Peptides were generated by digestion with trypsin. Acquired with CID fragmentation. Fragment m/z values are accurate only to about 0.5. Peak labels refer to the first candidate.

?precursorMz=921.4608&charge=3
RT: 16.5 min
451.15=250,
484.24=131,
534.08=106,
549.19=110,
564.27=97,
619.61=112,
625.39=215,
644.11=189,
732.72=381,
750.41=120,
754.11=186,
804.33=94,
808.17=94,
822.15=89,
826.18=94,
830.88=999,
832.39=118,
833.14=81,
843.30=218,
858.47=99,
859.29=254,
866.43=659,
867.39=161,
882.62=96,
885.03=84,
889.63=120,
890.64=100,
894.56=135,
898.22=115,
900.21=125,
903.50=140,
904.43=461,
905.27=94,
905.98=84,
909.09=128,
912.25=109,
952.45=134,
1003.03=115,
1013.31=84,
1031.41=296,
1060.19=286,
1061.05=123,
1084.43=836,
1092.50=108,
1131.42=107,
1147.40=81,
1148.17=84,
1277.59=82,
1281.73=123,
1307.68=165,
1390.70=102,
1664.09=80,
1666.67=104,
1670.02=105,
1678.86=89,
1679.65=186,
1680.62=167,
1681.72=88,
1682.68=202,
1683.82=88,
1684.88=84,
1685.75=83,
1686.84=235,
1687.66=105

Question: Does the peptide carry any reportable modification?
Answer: Yes, this peptide has acetylation on the N-terminus and an iTRAQ 8-plex tag on K24.

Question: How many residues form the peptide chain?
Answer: Peptide length = 24 residues.

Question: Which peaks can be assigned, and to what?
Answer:
m/z 830.88: y12^2+
m/z 1084.43: b12-18
m/z 866.43: y13^2+
m/z 732.72: y10^2+
m/z 1031.41: b11
m/z 1060.19: y17^2+
m/z 859.29: b9
m/z 451.15: y1
m/z 625.39: y3
m/z 644.11: b7
m/z 952.45: y15^2+
m/z 1281.73: y22^2+
m/z 1003.03: y16^2+
m/z 912.25: b10-18
m/z 1131.42: y19^2+
m/z 882.62: y5
m/z 1013.31: b11-18
m/z 1147.40: b23-18^2+

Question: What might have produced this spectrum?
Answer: (ac)-SAETAAANTATAPVPEVQEQESSK(itraq8)
Reliability: 0.99

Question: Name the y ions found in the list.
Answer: y1, y3, y5, y10, y12, y13, y15, y16, y17, y19 and y22.

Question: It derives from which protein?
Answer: RNA-binding protein SRO9 (SRO9, P25567), residues 2 to 25.

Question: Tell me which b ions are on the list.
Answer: b7, b9 and b11.